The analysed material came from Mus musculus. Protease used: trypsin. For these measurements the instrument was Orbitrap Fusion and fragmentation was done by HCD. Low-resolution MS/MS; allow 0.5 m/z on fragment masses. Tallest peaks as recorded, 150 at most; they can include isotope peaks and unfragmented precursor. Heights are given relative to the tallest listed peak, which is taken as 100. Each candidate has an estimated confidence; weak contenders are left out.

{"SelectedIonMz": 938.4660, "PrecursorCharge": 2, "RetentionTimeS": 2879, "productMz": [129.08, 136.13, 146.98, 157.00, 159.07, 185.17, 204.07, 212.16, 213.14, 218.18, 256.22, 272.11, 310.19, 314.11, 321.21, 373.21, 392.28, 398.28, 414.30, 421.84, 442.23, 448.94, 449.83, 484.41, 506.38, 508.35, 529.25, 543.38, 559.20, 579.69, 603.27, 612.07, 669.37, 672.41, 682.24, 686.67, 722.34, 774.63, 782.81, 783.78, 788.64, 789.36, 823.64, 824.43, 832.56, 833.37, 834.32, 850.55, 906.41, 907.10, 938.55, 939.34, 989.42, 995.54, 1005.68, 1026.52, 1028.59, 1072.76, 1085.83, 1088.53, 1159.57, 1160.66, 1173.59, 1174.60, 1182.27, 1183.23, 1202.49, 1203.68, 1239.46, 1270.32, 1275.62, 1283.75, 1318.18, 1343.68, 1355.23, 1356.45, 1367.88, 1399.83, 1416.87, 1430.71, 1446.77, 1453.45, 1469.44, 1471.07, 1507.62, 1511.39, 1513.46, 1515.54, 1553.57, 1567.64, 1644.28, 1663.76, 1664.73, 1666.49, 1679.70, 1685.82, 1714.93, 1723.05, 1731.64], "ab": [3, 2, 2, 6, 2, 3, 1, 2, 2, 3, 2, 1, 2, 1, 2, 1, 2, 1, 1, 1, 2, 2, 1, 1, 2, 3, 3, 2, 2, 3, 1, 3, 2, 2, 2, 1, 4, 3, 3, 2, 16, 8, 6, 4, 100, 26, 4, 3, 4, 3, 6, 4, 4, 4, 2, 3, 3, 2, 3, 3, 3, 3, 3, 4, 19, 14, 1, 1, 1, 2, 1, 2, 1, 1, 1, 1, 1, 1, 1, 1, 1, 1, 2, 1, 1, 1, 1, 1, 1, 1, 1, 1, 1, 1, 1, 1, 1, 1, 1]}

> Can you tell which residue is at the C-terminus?
Lysine [K].

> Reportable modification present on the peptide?
No, none.

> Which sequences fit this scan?
- VLPPNTTQEQVYNACAK: 99%

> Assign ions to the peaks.
129.08 y1-H2O, 146.98 y1, 185.17 a2, 218.18 y2, 321.21 y3, 669.37 y6, 832.56 y15++

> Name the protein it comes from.
Kinesin heavy chain isoform 5C (Kif5c, P28738), residues 52 to 68; number of other genes with the same peptide: 2.

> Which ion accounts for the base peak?
The identity of the m/z 832.56 peak is y15++: the last 15 residues (PPNTTQEQVYNACAK), charge 2+.